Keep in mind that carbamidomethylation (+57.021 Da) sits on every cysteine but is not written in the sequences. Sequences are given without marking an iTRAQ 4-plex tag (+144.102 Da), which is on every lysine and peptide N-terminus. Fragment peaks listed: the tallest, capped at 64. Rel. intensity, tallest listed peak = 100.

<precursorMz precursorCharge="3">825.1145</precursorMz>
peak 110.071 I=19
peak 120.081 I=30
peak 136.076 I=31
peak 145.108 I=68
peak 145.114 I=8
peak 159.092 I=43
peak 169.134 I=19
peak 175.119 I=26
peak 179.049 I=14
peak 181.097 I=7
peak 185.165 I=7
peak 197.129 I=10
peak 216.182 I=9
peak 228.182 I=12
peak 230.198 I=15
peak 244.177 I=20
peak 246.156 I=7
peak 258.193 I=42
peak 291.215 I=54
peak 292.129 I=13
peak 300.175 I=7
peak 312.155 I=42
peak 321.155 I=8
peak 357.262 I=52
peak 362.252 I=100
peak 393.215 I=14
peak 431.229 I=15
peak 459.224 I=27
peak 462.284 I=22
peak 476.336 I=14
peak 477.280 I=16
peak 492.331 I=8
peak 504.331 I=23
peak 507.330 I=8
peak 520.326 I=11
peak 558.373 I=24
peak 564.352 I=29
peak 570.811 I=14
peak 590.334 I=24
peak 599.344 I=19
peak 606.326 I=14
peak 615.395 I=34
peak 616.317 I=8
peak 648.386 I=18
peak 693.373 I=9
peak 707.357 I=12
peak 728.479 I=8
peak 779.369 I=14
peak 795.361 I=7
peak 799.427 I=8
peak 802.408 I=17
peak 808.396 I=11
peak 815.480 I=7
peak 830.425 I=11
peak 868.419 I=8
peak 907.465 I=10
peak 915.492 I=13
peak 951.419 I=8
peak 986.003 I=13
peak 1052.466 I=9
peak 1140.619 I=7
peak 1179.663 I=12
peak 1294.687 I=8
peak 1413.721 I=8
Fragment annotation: imm. F = 120.081; imm. Y = 136.076; intact tag = 145.108; y1 = 175.119; a1 = 216.182; b1 = 244.177; y2-NH3 = 321.155; b2 = 357.262; a3 = 492.331; b3 = 520.326; y4 = 564.352; y8^2 = 590.334; int(DKNN) = 616.317; b4 = 648.386; y12^2 = 799.427; y7 = 907.465; b9 = 1179.663; b10 = 1294.687
Peptide candidates:
#1 VLYQVEGFVDKNNDLLYR (prob. 0.99)
Mods: only the fixed ones
Chemical formula: C108[13C]6H177N27[15N]2O32
Calculated mass: 2472.3256 Da
Intensity explained: 32%
Cleavages seen: 10 of 17
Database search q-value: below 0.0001
Protein: Unconventional myosin-Ib (Myo1b, P46735)
Organism: Mus musculus

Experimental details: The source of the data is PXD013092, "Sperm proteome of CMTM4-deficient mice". The material is from Mus musculus. enzyme=trypsin. What were the spectra measured on? Q Exactive.